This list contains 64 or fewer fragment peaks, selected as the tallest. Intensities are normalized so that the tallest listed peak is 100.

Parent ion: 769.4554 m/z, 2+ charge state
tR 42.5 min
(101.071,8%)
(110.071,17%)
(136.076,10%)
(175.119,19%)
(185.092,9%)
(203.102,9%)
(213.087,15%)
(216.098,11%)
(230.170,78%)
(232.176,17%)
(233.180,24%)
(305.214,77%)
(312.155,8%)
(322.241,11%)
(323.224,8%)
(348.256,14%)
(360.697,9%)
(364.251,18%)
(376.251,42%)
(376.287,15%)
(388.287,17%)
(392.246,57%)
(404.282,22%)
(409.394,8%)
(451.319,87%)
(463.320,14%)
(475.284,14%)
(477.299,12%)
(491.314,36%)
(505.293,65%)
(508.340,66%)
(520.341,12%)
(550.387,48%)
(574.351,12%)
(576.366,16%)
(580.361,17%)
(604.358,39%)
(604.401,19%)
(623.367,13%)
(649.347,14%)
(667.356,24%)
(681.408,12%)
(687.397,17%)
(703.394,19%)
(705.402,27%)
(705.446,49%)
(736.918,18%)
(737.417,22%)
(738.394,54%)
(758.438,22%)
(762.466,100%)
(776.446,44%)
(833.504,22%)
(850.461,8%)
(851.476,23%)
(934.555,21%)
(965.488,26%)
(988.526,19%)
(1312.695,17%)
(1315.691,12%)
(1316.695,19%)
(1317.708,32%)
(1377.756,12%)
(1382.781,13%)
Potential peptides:
1. (tmtpro)-AEVTAPDVK(tmtpro): 99%
Elemental formula: C56[13C]14H118N12[15N]4O21; Share of listed intensity explained: 41%; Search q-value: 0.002; Species: Homo sapiens; Precursor neutral mass: 1536.896 Da; Order not fixed by the main ion series: P6-D7
What each peak is: y1 at 451.319, y2 at 550.387, y4 at 762.466, y5 at 833.504, y6 at 934.555, b1 at 376.251, b2 at 505.293, b3 at 604.358, b4 at 705.402, b5 at 776.446, b7 at 988.526, b4-H2O at 687.397, b5-H2O at 758.438, a1 at 348.256, a2 at 477.299, a3 at 576.366, int. PDV at 312.155, tag ion at 305.214

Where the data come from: Organism(s): Homo sapiens. The sample: strain: PC3; fraction: 7. Digestion was done with trypsin. The instrument was Q Exactive, and the fragmentation method was HCD.